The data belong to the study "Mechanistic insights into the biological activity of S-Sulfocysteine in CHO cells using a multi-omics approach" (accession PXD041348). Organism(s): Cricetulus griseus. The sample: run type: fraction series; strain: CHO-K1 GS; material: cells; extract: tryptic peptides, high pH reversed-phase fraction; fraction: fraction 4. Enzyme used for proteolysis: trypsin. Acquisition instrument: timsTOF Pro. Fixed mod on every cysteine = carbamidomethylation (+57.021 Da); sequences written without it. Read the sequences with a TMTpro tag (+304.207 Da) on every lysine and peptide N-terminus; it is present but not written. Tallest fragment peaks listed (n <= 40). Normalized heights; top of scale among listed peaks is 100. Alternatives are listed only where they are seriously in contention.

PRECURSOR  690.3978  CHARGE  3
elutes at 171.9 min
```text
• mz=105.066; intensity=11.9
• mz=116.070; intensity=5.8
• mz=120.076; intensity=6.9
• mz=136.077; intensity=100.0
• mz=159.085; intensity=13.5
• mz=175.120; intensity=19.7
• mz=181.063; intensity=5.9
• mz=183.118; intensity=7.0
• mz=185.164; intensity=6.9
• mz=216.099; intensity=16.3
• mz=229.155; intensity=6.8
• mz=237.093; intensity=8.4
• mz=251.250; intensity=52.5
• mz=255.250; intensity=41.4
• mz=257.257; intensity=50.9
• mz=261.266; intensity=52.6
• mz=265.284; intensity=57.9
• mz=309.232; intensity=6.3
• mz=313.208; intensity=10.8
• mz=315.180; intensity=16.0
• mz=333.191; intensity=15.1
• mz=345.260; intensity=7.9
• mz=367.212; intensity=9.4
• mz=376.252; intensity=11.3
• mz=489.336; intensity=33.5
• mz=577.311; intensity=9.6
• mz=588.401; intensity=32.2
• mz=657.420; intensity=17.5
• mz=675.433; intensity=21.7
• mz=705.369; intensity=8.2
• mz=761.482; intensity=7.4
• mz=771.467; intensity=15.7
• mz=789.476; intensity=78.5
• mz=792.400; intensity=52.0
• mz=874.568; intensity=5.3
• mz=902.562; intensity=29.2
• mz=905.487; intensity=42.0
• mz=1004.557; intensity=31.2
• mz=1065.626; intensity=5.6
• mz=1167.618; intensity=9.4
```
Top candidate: ALVSNLYVISQMLSAR (0.99)
Mods: only the fixed ones | Formula: C86[13C]7H158N22[15N]2O26S | Calculated mass: 2068.1675 Da | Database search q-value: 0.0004 | Observed mass: 2068.172 Da | Peptide ends: one end was not made by the enzyme | Stretches of unproven order: M12-L13, S14-A15
Assignments: immonium Y = 136.077, y1 = 175.120, internal SQ = 216.099, y3-H2O = 315.180, y3 = 333.191, b1 = 376.252, b2 = 489.336, y5 = 577.311, b3 = 588.401, b4-H2O = 657.420, b4 = 675.433, y6 = 705.369, a5 = 761.482, b5-H2O = 771.467, b5 = 789.476, y7 = 792.400, a6 = 874.568, b6 = 902.562, y8 = 905.487, y9 = 1004.557, b7 = 1065.626, y10 = 1167.618